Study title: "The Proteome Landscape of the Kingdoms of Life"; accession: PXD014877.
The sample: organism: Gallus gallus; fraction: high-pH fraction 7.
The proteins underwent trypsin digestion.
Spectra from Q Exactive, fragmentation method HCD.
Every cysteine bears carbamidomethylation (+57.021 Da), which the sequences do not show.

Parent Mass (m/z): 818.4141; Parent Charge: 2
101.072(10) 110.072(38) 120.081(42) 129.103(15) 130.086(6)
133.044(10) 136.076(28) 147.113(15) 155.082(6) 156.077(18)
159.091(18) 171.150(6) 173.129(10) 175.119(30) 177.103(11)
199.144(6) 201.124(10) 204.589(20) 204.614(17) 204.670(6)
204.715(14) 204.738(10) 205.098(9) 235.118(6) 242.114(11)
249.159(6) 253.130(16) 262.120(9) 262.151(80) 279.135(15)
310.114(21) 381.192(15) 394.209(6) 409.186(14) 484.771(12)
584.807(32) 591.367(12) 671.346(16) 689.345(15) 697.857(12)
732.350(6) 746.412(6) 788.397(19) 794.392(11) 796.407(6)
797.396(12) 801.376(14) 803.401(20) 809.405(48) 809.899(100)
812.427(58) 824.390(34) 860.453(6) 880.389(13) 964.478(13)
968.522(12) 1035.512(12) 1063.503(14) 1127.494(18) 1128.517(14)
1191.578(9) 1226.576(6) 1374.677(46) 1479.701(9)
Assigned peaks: 175.119 (y1 +R), 262.151 (y2 +S), 812.427 (y7), 968.522 (y8 +R), 484.771 (y8 2+), 584.807 (y10 2+ +AE), 697.857 (y12 2+ +PE), 155.082 (b2 +PG), 242.114 (b3 +S), 824.390 (b8), 1374.677 (b13), 689.345 (y12-NH3 2+), 809.405 (parent-H2O 2+), 809.899 (parent-NH3 2+), 101.072 (imm. Q)
First choice: PGSPEAERPPVQESR (0.90)
Chemical formula: C68H110N22O25
Monoisotopic mass: 1634.8012 Da
Share of listed intensity explained: 44%
Protein: UV excision repair protein RAD23 (RAD23A, A0A8V0XK64)
Taxon: Gallus gallus
Observed mass: 1634.814 Da
Cleavage: one end was not made by the enzyme
Residues the ladder does not order: P1-G2, P4-E5, A6-E7, P9-E13